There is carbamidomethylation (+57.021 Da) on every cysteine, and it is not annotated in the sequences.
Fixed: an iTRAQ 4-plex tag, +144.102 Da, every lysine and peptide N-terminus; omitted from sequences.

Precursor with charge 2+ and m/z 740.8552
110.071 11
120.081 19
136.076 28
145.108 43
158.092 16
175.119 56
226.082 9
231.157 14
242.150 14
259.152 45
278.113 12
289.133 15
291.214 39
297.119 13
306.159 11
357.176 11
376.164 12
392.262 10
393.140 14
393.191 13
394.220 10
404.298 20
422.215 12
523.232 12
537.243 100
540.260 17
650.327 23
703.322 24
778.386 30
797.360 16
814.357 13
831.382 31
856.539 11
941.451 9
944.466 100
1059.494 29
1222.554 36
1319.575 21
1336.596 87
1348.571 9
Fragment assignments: 120.08 (Imm-F), 136.08 (Imm-Y), 145.11 (whole tag), 158.09 (y1-NH3+), 175.12 (y1+), 231.16 (a1+), 242.15 (int. IQ), 259.15 (b1+), 289.13 (y2-NH3+), 306.16 (y2+), 357.18 (int. DIQ), 376.16 (y3-NH3+), 393.19 (y3+), 394.22 (a2+), 422.22 (b2+), 523.23 (y4-NH3+), 537.24 (b3+), 540.26 (y4+), 650.33 (b4+), 703.32 (y5+), 778.39 (b5+), 814.36 (y6-NH3+), 831.38 (y6+), 941.45 (b6+), 944.47 (y7+), 1059.49 (y8+), 1222.55 (y9+)
Rank 1: NYDIQYFSMR
Probability: 99%
PTMs: only the fixed ones
Chemical formula: C64[13C]3H97N16[15N]O19S
Monoisotopic mass: 1479.6938 Da
Precursor mass error: +1.4 ppm
Share of listed intensity explained: 73%
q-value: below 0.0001
Source protein: Arginase-2, mitochondrial (Arg2, O08691)
Position in protein: 211-220
Order not shown by the fragments: none

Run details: Sample organism: Mus musculus. Experimental condition: material: sperm; itraq mix: Cmtm4 knockout and wild type. The digest was prepared with trypsin. The experiment used Q Exactive as its mass spectrometer.